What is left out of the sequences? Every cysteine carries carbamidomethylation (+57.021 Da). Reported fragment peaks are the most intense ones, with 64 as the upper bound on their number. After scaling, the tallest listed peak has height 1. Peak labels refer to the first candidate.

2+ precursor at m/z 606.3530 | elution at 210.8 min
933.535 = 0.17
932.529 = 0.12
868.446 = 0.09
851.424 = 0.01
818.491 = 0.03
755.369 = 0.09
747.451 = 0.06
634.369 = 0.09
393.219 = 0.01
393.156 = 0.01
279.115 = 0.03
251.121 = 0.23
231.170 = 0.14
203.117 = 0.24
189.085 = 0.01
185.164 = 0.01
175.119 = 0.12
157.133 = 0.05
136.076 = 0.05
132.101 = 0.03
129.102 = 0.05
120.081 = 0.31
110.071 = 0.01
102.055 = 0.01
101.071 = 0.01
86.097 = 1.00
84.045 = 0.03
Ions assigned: L/I immonium (86.097), y_2 (231.170), b_8 (755.369), b_9 (868.446), y_1 (132.101), Q-NH3 immonium (84.045), a_1 (101.071), b_9-NH3 (851.424)
Peptide candidates:
#1 QAGALQADLIVI	high, 90%
Mods: none | Chemical formula: C54H94N14O17 | Error: -0.6 ppm | Matched intensity: 47% | Protein's organism: Pseudomonas putida | Stretches of unproven order: Q1-D8

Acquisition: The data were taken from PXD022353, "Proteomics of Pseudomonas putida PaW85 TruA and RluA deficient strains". Sample source (organism): Pseudomonas putida KT2440. Sample conditions: strain: PaW85 (KT2440 isogenic); material: whole cells; genotype: rluA deletion; medium: M9 glucose + casamino acids; time: mid-log phase. The proteins were cleaved with trypsin. Mass spectrometer: LTQ Orbitrap XL.